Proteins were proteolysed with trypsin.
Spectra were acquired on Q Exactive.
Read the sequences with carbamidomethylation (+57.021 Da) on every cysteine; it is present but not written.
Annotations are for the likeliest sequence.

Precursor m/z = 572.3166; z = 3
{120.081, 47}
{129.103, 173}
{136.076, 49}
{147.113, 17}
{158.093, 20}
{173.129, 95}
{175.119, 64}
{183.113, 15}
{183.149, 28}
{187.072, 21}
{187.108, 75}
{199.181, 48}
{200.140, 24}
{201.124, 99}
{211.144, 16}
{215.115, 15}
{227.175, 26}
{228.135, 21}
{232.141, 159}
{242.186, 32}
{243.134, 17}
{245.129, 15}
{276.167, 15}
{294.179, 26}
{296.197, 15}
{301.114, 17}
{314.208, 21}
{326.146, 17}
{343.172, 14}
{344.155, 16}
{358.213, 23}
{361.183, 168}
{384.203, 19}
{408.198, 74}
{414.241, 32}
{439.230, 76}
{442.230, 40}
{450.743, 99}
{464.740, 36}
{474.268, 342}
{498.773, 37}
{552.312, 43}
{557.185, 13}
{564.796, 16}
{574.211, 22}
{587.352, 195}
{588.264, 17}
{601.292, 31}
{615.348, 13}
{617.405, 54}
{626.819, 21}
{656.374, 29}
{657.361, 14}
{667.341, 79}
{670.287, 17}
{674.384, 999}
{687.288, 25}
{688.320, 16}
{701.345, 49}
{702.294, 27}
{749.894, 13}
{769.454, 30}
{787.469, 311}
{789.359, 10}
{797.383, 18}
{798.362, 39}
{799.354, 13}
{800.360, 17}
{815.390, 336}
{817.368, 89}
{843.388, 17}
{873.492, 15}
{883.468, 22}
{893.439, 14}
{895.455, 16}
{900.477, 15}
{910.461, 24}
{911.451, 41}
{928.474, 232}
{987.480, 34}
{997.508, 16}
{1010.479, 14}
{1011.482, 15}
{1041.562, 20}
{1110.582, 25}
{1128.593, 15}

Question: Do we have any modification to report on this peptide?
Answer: Yes, as follows: deamidation on N4.

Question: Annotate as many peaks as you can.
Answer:
175.119: y1
232.141: y2
361.183: y3
474.268: y4
587.352: y5
294.179: y5++
674.384: y6
787.469: y7
242.186: b2
701.345: b7
815.390: b8
408.198: b8++
928.474: b9
464.740: b9++
1041.562: b10
1128.593: b11
564.796: b11++
158.093: y1-NH3
215.115: y2-NH3
343.172: y3-H2O
344.155: y3-NH3
656.374: y6-H2O
657.361: y6-NH3
769.454: y7-H2O
797.383: b8-H2O
798.362: b8-NH3
910.461: b9-H2O
911.451: b9-NH3
1110.582: b11-H2O
900.477: a9
173.129: internal LS-CO
183.113: internal LS-H2O
187.072: internal GE
199.181: internal LL-CO
200.140: internal NL-CO
201.124: internal LS
227.175: internal LL
228.135: internal NL
243.134: internal LE
296.197: internal LLS-H2O
301.114: internal GEN
314.208: internal LLS
799.354: b8-NH3 isotope

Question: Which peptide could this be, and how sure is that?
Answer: LKGN(+0.98)TGENLLSLLEGR, 95%

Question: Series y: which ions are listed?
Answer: y1, y2, y3, y4, y5, y6 and y7.

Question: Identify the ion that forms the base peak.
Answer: mz=674.384; ion=y6; description=the last 6 residues (SLLEGR), charge 1+

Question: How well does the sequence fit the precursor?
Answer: Using the theoretical m/z of 572.3160, one obtains an error of +1.1 ppm.